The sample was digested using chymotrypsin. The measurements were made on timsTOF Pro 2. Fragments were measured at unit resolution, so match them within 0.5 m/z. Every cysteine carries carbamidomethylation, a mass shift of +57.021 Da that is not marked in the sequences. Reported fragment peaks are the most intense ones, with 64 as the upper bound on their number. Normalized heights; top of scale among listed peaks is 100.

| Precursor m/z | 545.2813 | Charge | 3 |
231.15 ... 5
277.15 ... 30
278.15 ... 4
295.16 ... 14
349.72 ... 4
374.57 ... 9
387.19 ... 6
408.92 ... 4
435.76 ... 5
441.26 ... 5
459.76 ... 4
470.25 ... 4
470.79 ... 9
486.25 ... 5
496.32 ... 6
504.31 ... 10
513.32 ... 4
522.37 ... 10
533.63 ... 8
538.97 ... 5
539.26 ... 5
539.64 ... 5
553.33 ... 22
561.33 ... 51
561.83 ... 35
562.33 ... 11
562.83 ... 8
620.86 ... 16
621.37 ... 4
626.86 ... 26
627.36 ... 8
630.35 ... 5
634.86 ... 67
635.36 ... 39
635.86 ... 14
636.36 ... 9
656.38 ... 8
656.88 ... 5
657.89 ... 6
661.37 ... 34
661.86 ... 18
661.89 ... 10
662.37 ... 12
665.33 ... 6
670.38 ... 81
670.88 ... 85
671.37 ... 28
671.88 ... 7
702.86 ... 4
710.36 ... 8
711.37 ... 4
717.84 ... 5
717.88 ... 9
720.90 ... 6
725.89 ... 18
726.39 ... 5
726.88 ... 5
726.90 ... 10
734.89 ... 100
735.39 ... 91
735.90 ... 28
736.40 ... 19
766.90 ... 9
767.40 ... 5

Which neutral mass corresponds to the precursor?
Take the m/z, subtract 1.00728, multiply what remains by 3, and you get 1632.822 Da.

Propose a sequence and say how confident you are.
KKKHPDSSVNFAEF
Probability correct: 0.99

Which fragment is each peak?
277.15: y2-H2O
295.16: y2
504.31: b9++ or b4-H2O
513.32: y4
522.37: b4
561.33: b10++
627.36: y5
634.86: b11++
661.37: b12-H2O++
670.38: b12++
726.39: y6
734.89: b13++